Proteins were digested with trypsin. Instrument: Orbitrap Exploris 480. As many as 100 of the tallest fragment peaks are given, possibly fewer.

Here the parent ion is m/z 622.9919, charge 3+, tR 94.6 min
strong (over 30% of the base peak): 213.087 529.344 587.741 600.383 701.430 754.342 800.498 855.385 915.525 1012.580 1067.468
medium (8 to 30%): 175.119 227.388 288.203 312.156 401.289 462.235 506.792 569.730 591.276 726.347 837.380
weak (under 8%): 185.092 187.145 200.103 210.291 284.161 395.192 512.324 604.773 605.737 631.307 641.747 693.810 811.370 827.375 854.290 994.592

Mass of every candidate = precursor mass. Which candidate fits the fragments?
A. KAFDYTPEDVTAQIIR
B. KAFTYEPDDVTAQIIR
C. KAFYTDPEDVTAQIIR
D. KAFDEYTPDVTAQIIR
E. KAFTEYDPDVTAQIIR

D. Looking at matched b and y ions, we get 11 for A, 9 for B, 10 for C, 15 for D and 12 for E.

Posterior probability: 99%
Fragment assignments: [(175.119, "y1"), (185.092, "int PD-CO"), (200.103, "int AQ"), (213.087, "int PD"), (288.203, "y2"), (312.156, "int PDV"), (401.289, "y3"), (462.235, "b4"), (506.792, "y9++"), (512.324, "y4-NH3"), (529.344, "y4"), (591.276, "b5"), (600.383, "y5"), (701.430, "y6"), (726.347, "a6"), (754.342, "b6"), (800.498, "y7"), (837.380, "b7-H2O"), (855.385, "b7"), (915.525, "y8"), (1012.580, "y9"), (1067.468, "b9")]